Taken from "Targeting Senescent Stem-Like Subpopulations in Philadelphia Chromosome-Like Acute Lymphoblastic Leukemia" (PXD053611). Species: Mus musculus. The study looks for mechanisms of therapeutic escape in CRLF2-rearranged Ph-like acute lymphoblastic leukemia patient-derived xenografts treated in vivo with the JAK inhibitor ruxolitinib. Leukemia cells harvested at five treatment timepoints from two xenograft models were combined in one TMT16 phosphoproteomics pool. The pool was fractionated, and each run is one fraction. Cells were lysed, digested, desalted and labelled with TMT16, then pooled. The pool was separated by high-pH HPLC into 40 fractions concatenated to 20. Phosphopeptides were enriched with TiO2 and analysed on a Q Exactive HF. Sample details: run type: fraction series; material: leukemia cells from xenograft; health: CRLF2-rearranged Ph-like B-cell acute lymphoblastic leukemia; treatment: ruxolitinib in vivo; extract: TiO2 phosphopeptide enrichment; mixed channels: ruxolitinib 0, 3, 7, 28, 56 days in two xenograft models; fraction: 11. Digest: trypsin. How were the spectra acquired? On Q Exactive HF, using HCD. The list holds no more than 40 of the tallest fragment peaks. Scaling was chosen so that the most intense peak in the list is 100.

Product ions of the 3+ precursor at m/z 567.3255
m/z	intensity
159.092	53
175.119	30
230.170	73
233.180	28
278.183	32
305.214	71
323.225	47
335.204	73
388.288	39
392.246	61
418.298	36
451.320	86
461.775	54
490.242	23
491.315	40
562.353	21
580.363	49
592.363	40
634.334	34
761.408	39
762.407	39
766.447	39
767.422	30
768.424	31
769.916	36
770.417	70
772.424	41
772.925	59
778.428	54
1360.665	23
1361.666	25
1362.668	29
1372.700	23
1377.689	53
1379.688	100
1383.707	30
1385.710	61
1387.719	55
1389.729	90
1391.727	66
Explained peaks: 451.320 -> y1 +K(+304.21) | 580.363 -> y2 +E | 766.447 -> y3 +W | 461.775 -> y4^2 +R | 392.246 -> b1 +(+304.21)-S | 491.315 -> b2 +V | 592.363 -> b3 +T | 778.428 -> b5 +AD | 562.353 -> y2-H2O | 159.092 -> immonium W | 305.214 -> tag ion
Top candidate: (+304.21)-SVTADRWEK(+304.21) (prob. 0.99)
Molecular formula: C63[13C]14H124N16[15N]4O22 | Monoisotopic mass: 1698.9550 Da | Precursor error: -0.2 ppm | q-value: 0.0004 | Protein match: Remodeling and spacing factor 1 (Rsf1, E9PWW9) | Neutral mass: 1698.955 Da | Residues whose order the peaks leave open: A4-D5